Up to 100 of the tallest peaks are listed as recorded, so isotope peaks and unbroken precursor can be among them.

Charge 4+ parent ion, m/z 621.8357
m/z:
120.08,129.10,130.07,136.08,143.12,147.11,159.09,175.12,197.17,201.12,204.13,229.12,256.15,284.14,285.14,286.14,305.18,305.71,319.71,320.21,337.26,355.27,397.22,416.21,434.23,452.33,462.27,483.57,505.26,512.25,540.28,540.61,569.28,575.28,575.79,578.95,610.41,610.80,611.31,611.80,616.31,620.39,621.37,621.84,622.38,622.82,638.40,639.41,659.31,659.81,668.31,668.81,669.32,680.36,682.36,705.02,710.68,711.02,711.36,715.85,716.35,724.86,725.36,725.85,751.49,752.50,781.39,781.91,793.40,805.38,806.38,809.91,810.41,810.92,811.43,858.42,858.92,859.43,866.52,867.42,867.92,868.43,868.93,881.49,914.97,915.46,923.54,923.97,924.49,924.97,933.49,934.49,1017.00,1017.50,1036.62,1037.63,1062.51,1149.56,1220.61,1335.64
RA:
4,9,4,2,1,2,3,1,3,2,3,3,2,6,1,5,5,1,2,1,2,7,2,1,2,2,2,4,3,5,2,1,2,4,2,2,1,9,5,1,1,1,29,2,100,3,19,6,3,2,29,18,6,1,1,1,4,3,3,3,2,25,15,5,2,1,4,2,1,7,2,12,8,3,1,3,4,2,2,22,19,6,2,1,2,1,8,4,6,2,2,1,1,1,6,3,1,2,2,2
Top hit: KLLPWIDGLLDASEKHYAETGK (very high, 99%)
PTMs: none; Error: +3.1 ppm; Backbone bonds with an ion: 18 of 21; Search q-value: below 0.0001; From protein: Fructose-bisphosphate aldolase (Celly_0650, F0RB83); Protein's organism: Cellulophaga lytica; Precursor neutral mass: 2483.314 Da; Residues the ladder does not order: K1-L3, H16-Y17
Assigned peaks: 147.11: y1+, 204.13: y2+, 305.18: y3+, 434.23: y4+, 505.26: y5+, 805.38: y7+, 933.49: y8+, 1062.51: y9+, 1149.56: y10+, 575.28: y10++, 1220.61: y11+, 610.80: y11++, 1335.64: y12+, 724.86: y13++, 483.57: y13+++, 781.39: y14++, 809.91: y15++, 540.28: y15+++, 867.42: y16++, 923.97: y17++, 616.31: y17+++, 1017.00: y18++, 710.68: y19+++, 355.27: b3+, 452.33: b4+, 638.40: b5+, 319.71: b5++, 751.49: b6+, 866.52: b7+, 923.54: b8+, 462.27: b8++, 1036.62: b9+, 129.10: y1-H2O+, 416.21: y4-H2O+, 659.31: y12-H2O++, 715.85: y13-H2O++, 858.42: y16-H2O++, 858.92: y16-NH3++, 914.97: y17-H2O++, 337.26: b3-H2O+, 610.41: a5+, 201.12: int ID-CO, 229.12: int ID, 256.15: int PW-CO, 284.14: int PW, 286.14: int IDG, 397.22: int LPW, 512.25: int PWID, 569.28: int PWIDG, 682.36: int PWIDGL, 136.08: imm Y, 159.09: imm W, 285.14: int PW isotope, 320.21: b5++ isotope, 540.61: y15+++ isotope, 575.79: y10++ isotope, 611.31: y11++ isotope, 639.41: b5+ isotope, 659.81: y12-H2O++ isotope, 711.02: y19+++ isotope, 711.36: y19+++ 2nd isotope, 725.36: y13++ isotope, 725.85: y13++ 2nd isotope, 752.50: b6+ isotope, 810.41: y15++ isotope, 810.92: y15++ 2nd isotope, 859.43: y16-NH3++ isotope, 867.92: y16++ isotope, 868.43: y16++ 2nd isotope, 868.93: y16++ 3rd isotope, 915.46: y17-H2O++ isotope, 934.49: y8+ isotope, 1017.50: y18++ isotope, 1037.63: b9+ isotope

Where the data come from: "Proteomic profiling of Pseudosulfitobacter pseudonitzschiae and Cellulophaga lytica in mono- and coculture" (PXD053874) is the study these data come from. The study covers Cellulophaga lytica and Pseudosulfitobacter pseudonitzschiae. Recorded for this sample: material: cells from agar colonies; medium: RMAR agar (1.2% agar). The proteins underwent trypsin digestion. The measurements used Orbitrap Exploris 480 as the mass spectrometer and HCD for fragmentation.